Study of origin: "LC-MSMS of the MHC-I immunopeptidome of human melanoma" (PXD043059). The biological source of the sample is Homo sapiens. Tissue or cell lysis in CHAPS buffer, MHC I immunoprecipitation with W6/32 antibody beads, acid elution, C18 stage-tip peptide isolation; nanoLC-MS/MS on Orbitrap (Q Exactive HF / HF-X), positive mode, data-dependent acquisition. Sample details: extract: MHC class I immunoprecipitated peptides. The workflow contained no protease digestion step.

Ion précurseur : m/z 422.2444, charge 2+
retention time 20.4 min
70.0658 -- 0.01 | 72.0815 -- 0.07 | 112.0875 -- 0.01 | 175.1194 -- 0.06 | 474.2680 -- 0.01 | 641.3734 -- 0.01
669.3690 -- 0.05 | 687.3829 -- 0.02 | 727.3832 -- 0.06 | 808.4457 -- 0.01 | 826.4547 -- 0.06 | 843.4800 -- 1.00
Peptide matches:
#1 VGGRVAER	very likely, 90%
PTMs: none | Calculated mass: 842.4722 Da | Mass error: +2.4 ppm | Intensity explained: 94% | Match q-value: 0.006 | Protein match: LIM domain and actin-binding protein 1 (LIMA1, Q9UHB6) | Residues: 626-633 | Taxon: Homo sapiens | Precursor neutral mass: 842.474 Da | Order not fixed by the main ion series: V1-G2, G3-R4, V5-E7
Labelled peaks: 175.1194 [y1] | 474.2680 [y4] | 687.3829 [y6] | 669.3690 [b7] | 727.3832 [y7-NH3] | 641.3734 [a7] | 843.4800 [parent] | 72.0815 [immonium V] | 112.0875 [immonium R-NH3]